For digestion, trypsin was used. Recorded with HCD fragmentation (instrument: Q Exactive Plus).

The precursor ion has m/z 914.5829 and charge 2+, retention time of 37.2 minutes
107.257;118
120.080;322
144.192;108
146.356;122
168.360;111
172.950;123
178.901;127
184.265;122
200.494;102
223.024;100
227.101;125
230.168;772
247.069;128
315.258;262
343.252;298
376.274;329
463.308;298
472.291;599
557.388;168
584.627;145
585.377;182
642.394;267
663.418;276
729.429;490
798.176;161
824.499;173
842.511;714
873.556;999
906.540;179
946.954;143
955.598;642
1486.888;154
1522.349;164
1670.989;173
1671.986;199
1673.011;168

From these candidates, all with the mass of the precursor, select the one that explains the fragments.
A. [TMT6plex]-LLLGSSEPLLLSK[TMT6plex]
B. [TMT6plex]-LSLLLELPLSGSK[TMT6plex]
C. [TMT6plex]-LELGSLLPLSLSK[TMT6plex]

Candidate C.

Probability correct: 99%
Fragment assignments: intact tag at 230.168, a1+ at 315.258, b1+ at 343.252, y1+ at 376.274, y2+ at 463.308, b2+ at 472.291, a3+ at 557.388, b3+ at 585.377, b4+ at 642.394, y4+ at 663.418, b5+ at 729.429, b6-H2O+ at 824.499, b6+ at 842.511, y6+ at 873.556, b7+ at 955.598